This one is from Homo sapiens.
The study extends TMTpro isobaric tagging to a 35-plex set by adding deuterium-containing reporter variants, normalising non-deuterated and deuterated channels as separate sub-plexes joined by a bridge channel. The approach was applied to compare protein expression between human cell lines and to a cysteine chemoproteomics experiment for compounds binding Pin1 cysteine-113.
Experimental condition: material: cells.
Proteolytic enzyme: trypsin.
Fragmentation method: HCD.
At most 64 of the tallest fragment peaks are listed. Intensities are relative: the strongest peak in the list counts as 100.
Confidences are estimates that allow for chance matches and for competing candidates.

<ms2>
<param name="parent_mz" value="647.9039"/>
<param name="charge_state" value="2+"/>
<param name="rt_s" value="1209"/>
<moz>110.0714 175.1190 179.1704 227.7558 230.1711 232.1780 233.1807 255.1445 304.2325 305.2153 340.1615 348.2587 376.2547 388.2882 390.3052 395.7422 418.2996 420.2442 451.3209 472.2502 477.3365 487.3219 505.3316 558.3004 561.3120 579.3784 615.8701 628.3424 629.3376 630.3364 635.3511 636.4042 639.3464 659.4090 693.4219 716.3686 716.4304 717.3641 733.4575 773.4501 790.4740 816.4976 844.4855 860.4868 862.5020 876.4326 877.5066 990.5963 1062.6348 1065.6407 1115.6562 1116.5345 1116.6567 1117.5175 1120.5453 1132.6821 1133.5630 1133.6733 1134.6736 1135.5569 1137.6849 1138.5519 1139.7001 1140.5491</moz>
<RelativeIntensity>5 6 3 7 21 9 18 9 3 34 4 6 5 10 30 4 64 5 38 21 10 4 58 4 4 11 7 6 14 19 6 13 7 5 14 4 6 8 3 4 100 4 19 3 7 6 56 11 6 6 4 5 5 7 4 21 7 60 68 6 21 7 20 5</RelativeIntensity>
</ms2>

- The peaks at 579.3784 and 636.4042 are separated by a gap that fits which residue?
  The residue matching the gap of 57.0258 is glycine (G), residue mass 57.0215.

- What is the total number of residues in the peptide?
  7 residues.

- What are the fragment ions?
  y1 +K[TMTpro] at 451.32, y2 +Q at 579.38, y3 +G at 636.40, y4 +G at 693.42, y5 +P at 790.47, y5++ at 395.74, y6 +S at 877.51, b1 +[TMTpro]-L at 418.30, b2 +S at 505.33, b4 +PG at 659.41, b5 +G at 716.43, b6 +Q at 844.49, y5-NH3 at 773.45, y6-NH3 at 860.49, b2-H2O at 487.32, a1 at 390.31, a2 at 477.34, int(PGGQ) at 340.16, cleaved tag at 305.22

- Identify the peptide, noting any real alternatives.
  * [TMTpro]-LSPGGQK[TMTpro] (99%)

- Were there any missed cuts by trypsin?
  There are none.

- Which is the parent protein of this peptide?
  Membrane-bound acylglycerophosphatidylinositol O-acyltransferase MBOAT7 (MBOAT7, Q96N66), residues 387 to 393.

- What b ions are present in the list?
  b1, b2, b4, b5 and b6.

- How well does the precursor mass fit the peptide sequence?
  Error +2.4 ppm vs. calculated m/z 647.9024.